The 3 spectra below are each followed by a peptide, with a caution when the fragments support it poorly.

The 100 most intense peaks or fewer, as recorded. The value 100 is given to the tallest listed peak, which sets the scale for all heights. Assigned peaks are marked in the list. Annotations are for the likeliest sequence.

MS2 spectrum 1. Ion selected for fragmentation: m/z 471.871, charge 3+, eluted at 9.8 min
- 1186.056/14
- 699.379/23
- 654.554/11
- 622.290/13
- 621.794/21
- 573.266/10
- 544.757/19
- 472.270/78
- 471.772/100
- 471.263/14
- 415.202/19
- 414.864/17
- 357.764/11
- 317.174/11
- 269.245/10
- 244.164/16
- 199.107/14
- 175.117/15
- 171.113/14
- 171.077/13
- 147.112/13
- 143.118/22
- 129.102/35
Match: not identified
Observed mass: 1412.591 Da

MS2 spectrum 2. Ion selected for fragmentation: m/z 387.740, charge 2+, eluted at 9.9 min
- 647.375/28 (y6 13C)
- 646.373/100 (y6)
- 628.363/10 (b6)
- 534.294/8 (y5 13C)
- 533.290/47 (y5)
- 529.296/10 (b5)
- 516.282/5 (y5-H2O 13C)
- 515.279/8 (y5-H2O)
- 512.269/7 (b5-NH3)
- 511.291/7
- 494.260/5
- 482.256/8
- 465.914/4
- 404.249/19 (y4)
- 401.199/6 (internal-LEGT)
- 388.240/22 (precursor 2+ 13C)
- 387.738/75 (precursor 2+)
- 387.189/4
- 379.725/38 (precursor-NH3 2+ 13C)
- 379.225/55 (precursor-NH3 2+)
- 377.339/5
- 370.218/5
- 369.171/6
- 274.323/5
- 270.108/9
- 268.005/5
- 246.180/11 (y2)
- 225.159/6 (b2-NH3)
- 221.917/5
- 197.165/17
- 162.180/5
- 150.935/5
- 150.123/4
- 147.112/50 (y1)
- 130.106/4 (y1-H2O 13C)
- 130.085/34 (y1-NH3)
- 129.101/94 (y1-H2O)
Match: KLEGTVK
Chance of being right: 85%
Lower-ranked matches: n/a
Modified residues: none; Observed mass: 773.465 Da; Order not shown by the fragments: G4-T5

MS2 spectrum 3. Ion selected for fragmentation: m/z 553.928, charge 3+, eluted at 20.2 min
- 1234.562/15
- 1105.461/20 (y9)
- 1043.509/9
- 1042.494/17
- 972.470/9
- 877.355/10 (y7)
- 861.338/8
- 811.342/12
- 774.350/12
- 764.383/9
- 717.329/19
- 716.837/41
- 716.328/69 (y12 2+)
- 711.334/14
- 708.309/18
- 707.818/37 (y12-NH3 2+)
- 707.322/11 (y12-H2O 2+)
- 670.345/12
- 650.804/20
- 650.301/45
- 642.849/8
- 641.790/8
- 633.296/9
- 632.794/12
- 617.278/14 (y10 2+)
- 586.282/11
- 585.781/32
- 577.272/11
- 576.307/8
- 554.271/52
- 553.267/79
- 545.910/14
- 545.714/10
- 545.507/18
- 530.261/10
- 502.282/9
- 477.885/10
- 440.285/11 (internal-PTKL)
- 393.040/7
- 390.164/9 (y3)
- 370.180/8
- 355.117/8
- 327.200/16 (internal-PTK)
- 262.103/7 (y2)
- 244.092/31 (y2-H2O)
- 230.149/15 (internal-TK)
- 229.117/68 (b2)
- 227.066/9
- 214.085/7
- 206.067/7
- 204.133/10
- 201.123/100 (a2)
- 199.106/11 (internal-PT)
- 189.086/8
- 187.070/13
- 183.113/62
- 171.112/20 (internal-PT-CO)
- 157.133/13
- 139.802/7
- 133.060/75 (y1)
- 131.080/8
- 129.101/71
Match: LDPTKLDDKEDQEN
Chance of being right: 95%
Lower-ranked matches: n/a
Modified residues: none; Observed mass: 1658.762 Da; Order not shown by the fragments: L1-D2, P3-T4, L6-D7, D8-D11

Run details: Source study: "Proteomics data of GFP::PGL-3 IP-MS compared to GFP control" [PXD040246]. The analysed material came from Caenorhabditis elegans. Recorded for this sample: material: embryos; treatment: heat stress (26 °C); extract: GFP-Trap immunoprecipitation. Digestion protease: trypsin. Acquisition details: instrument Orbitrap Exploris 480, fragmentation HCD.